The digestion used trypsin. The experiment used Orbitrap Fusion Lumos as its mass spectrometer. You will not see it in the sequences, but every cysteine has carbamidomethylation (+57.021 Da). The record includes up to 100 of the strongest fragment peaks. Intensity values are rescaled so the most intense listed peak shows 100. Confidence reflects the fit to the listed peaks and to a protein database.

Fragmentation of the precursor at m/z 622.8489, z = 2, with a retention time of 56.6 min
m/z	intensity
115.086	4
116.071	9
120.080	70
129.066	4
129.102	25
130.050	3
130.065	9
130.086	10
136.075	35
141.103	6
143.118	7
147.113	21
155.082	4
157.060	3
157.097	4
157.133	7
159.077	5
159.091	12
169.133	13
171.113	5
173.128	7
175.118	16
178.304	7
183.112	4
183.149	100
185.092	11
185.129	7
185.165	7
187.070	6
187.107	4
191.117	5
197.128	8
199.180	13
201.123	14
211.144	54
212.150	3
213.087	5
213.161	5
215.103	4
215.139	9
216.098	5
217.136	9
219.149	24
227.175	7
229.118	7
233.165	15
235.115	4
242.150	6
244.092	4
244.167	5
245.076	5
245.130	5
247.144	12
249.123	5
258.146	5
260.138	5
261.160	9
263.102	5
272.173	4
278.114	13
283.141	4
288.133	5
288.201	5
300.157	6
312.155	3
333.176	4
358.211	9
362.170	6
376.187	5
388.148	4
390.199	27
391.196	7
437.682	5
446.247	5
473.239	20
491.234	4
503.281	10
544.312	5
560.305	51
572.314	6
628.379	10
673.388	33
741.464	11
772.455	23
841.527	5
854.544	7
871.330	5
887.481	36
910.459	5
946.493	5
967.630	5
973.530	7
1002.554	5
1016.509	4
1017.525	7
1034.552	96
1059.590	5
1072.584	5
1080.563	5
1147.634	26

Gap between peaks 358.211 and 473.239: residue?
The two peaks differ by 115.028; this matches aspartate (D), residue mass 115.027.

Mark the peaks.
120.080 (imm. F); 129.102 (y(1)-H2O); 130.086 (y(1)-NH3); 143.118 (IG-CO internal); 147.113 (y(1)); 159.077 (GE-CO internal); 171.113 (IG internal); 183.149 (a(2)); 185.165 (VI-CO internal); 187.070 (GE internal); 187.107 (DV-CO internal); 211.144 (b(2)); 212.150 (b(2) isotope); 213.161 (VI internal); 215.103 (DV internal); 233.165 (LF-CO internal); 244.092 (GGE internal); 258.146 (y(2)-H2O); 261.160 (LF internal); 263.102 (FD internal); 333.176 (y(3)); 358.211 (b(3)); 362.170 (FDV internal); 376.187 (LFD internal); 390.199 (y(4)); 473.239 (b(4)); 503.281 (y(5)); 560.305 (y(6)); 673.388 (y(7)); 772.455 (y(8)); 887.481 (y(9)); 1017.525 (y(10)-NH3); 1034.552 (y(10)); 1080.563 (b(11)-H2O); 1147.634 (y(11))

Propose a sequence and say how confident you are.
PLFDVIGLGGEK
Probability: 99%
Could also be: none close

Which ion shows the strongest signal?
The peak at m/z 183.149 is the ion a(2), which here means the first 2 residues (PL), charge 1+, minus CO.

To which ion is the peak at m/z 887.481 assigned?
It is y(9) at m/z 887.481: the last 9 residues (DVIGLGGEK), charge 1+.